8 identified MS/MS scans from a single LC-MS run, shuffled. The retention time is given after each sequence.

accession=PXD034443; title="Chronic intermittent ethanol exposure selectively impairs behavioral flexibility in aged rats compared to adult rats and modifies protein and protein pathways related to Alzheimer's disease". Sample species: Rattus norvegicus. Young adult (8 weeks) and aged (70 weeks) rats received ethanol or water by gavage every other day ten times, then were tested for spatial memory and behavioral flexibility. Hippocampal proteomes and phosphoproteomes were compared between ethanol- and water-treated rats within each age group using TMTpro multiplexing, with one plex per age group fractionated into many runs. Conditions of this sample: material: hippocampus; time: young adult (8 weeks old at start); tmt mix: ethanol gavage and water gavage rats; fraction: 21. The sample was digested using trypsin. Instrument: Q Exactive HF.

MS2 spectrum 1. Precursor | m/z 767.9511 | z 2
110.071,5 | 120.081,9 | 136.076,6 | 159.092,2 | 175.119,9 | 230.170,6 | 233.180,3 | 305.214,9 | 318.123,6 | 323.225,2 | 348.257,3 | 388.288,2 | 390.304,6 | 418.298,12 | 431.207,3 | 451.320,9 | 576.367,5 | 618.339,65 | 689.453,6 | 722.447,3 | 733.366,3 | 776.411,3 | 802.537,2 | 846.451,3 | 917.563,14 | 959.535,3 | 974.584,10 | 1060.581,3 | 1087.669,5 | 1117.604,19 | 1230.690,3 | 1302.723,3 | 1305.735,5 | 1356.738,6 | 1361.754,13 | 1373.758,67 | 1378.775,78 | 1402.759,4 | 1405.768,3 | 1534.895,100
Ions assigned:
175.119	y(1) +R
618.339	y(5)
733.366	y(6) +D
846.451	y(7) +L
959.535	y(8) +L
1060.581	y(9) +T
1117.604	y(10) +G
418.298	b(1) +[TMTpro]-I
576.367	b(3) +GT
689.453	b(4) +L
802.537	b(5) +L
917.563	b(6) +D
974.584	b(7) +G
1087.669	b(8) +I
318.123	y(2)-NH3
431.207	y(3)-NH3
390.304	a(1)
1534.895	parent
305.214	tag ion
Putative IDs:
* [TMTpro]-IGTLLDGIIC[Carbamidomethyl]R (prob. 0.99)
RT: 95.8 min

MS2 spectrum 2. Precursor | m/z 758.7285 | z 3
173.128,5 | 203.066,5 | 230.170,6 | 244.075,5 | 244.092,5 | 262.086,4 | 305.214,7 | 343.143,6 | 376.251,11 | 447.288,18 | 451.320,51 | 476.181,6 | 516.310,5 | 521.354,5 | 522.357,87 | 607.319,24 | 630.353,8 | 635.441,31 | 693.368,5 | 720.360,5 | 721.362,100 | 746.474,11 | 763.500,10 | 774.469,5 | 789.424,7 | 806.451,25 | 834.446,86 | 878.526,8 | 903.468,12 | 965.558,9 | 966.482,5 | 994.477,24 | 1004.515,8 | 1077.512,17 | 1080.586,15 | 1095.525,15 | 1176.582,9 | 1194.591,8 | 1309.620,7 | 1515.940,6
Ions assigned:
451.320	y(1) +K[TMTpro]
522.357	y(2) +A
635.441	y(3) +L
763.500	y(4) +Q
878.526	y(5) +D
965.558	y(6) +S
1080.586	y(7) +D
376.251	b(1) +[TMTpro]-A
447.288	b(2) +A
607.319	b(3) +C[Carbamidomethyl]
721.362	b(4) +N
834.446	b(5) +I
994.477	b(6) +C[Carbamidomethyl]
1095.525	b(7) +T
1194.591	b(8) +V
1309.620	b(9) +D
746.474	y(4)-NH3
1077.512	b(7)-H2O
1176.582	b(8)-H2O
693.368	a(4)
806.451	a(5)
966.482	a(6)
203.066	int DS
244.075	int C[Carbamidomethyl]T-H2O
244.092	int DQ
262.086	int C[Carbamidomethyl]T
476.181	int C[Carbamidomethyl]TVD
305.214	tag ion
Putative IDs:
* [TMTpro]-AAC[Carbamidomethyl]NIC[Carbamidomethyl]TVDSDQLAK[TMTpro] (prob. 0.99)
RT: 57.2 min

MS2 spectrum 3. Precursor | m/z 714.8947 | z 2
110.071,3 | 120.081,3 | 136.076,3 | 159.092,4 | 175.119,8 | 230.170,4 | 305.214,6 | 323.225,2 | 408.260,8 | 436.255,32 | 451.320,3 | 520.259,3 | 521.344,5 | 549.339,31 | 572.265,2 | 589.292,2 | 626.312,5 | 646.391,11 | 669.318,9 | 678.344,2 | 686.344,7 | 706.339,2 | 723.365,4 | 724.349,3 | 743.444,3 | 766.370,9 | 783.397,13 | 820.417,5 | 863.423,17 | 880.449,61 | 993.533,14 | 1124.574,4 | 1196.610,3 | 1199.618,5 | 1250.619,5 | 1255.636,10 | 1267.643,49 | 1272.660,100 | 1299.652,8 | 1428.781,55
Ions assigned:
175.119	y(1) +R
589.292	y(4) +PMW
686.344	y(5) +P
783.397	y(6) +P
880.449	y(7) +P
993.533	y(8) +L
436.255	b(1) +[TMTpro]-M
549.339	b(2) +L
646.391	b(3) +P
743.444	b(4) +P
572.265	y(4)-NH3
669.318	y(5)-NH3
766.370	y(6)-NH3
863.423	y(7)-NH3
408.260	a(1)
521.344	a(2)
1428.781	parent
520.259	int PPPPM
706.339	int PPPPMW
159.092	imm. W
305.214	tag ion
Putative IDs:
* [TMTpro]-MLPPPPMWR (prob. 0.99)
RT: 79.3 min

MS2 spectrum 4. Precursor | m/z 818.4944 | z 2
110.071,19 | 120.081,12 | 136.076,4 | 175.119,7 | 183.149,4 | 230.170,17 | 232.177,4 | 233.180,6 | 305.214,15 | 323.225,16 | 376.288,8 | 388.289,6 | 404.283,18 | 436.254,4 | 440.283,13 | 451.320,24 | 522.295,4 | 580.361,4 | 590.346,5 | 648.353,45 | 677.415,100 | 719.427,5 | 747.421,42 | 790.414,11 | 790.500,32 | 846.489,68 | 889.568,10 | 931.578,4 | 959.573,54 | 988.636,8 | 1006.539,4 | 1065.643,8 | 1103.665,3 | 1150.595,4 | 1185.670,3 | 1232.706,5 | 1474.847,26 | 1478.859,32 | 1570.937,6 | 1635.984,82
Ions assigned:
451.320	y(1) +K[TMTpro]
580.361	y(2) +E
677.415	y(3) +P
790.500	y(4) +L
889.568	y(5) +V
988.636	y(6) +V
1103.665	y(7) +D
1232.706	y(8) +E
404.283	b(1) +[TMTpro]-V
648.353	b(3) +ED
747.421	b(4) +V
846.489	b(5) +V
959.573	b(6) +L
1185.670	b(8) +PE
376.288	a(1)
719.427	a(4)
931.578	a(6)
1635.984	parent
305.214	tag ion
Putative IDs:
* [TMTpro]-VEDVVLPEK[TMTpro] (prob. 0.99)
RT: 69.7 min

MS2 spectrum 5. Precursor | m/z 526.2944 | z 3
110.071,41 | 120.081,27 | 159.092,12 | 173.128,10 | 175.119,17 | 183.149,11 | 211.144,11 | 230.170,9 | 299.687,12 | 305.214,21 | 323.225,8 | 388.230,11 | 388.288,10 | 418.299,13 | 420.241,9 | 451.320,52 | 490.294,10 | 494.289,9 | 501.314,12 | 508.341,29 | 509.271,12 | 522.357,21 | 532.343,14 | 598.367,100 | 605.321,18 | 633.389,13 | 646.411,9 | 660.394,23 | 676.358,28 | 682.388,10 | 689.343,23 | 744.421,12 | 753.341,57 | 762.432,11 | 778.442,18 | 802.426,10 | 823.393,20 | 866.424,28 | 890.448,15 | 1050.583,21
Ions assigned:
175.119	y(1) +R
388.230	y(3) +VN
501.314	y(4) +L
598.367	y(5) +P
299.687	y(5) 2+
509.271	b(2) +[TMTpro]-GM[Oxidation]
753.341	b(4) +ED
866.424	b(5) +L
689.343	b(4)-CH4SO
802.426	b(5)-CH4SO
305.214	tag ion
Putative IDs:
* [TMTpro]-GM[Oxidation]EDLIPLVNR (prob. 0.99)
RT: 70.2 min

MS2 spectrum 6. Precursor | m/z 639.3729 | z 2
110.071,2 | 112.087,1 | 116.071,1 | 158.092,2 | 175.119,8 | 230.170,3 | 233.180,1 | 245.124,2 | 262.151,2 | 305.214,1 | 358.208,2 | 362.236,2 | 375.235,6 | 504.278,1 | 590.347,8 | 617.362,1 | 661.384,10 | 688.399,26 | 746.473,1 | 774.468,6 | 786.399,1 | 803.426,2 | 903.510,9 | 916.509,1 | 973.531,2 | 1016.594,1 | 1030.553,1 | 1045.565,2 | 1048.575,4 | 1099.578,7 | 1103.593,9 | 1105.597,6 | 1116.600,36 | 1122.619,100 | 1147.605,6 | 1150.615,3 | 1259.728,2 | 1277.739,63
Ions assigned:
175.119	y(1) +R
262.151	y(2) +S
375.235	y(3) +L
504.278	y(4) +E
617.362	y(5) +I
688.399	y(6) +A
803.426	y(7) +D
916.509	y(8) +L
362.236	b(1) +[TMTpro]-G
590.347	b(3) +LD
661.384	b(4) +A
774.468	b(5) +I
903.510	b(6) +E
1016.594	b(7) +L
158.092	y(1)-NH3
245.124	y(2)-NH3
358.208	y(3)-NH3
786.399	y(7)-NH3
746.473	a(5)
1277.739	parent
112.087	imm. R-NH3
305.214	tag ion
Putative IDs:
* [TMTpro]-GLDAIELSR (prob. 0.99)
RT: 61.7 min

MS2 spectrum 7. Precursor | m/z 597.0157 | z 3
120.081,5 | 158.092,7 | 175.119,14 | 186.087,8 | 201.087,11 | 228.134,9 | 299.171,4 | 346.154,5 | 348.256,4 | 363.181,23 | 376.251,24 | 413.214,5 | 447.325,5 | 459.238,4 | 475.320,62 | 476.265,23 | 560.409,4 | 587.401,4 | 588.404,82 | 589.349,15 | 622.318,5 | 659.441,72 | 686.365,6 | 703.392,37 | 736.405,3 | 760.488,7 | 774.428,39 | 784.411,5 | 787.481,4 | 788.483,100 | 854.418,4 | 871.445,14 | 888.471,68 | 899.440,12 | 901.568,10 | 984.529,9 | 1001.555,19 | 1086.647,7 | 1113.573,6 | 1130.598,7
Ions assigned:
175.119	y(1) +R
363.181	y(3) +GM
476.265	y(4) +L
589.349	y(5) +L
703.392	y(6) +N
774.428	y(7) +A
888.471	y(8) +N
1001.555	y(9) +L
1130.598	y(10) +E
376.251	b(1) +[TMTpro]-A
475.320	b(2) +V
588.404	b(3) +L
659.441	b(4) +A
788.483	b(5) +E
901.568	b(6) +L
1086.647	b(8) +NA
158.092	y(1)-NH3
346.154	y(3)-NH3
459.238	y(4)-NH3
686.365	y(6)-NH3
871.445	y(8)-NH3
984.529	y(9)-NH3
1113.573	y(10)-NH3
348.256	a(1)
447.325	a(2)
560.409	a(3)
760.488	a(5)
186.087	int NA
201.087	int AE
228.134	int LN
299.171	int LNA
413.214	int LNAN
Putative IDs:
* [TMTpro]-AVLAELNANLLGMR (prob. 0.99)
RT: 94.4 min

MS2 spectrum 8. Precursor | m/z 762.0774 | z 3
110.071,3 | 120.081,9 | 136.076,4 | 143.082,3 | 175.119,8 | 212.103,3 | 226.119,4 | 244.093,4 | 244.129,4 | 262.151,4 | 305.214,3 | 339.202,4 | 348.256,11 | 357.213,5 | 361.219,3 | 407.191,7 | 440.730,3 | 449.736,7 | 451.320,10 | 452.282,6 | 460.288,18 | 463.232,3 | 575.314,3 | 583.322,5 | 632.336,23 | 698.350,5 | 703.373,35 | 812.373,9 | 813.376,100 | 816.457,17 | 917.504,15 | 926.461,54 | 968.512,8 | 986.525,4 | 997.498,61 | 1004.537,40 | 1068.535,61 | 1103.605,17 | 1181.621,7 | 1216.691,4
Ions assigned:
175.119	y(1) +R
262.151	y(2) +S
361.219	y(3) +V
460.288	y(4) +V
575.314	y(5) +D
632.336	y(6) +G
703.373	y(7) +A
816.457	y(8) +I
917.504	y(9) +T
1004.537	y(10) +S
1103.605	y(11) +V
1216.691	y(12) +L
452.282	b(1) +[TMTpro]-F
583.322	b(2) +M
698.350	b(3) +D
813.376	b(4) +D
926.461	b(5) +I
997.498	b(6) +A
1068.535	b(7) +A
1181.621	b(8) +L
986.525	y(10)-H2O
143.082	int AA
244.093	int AGD
120.081	imm. F
305.214	tag ion
Putative IDs:
* [TMTpro]-FMDDIAALVSTIAGDVVSR (prob. 0.99)
RT: 108.5 min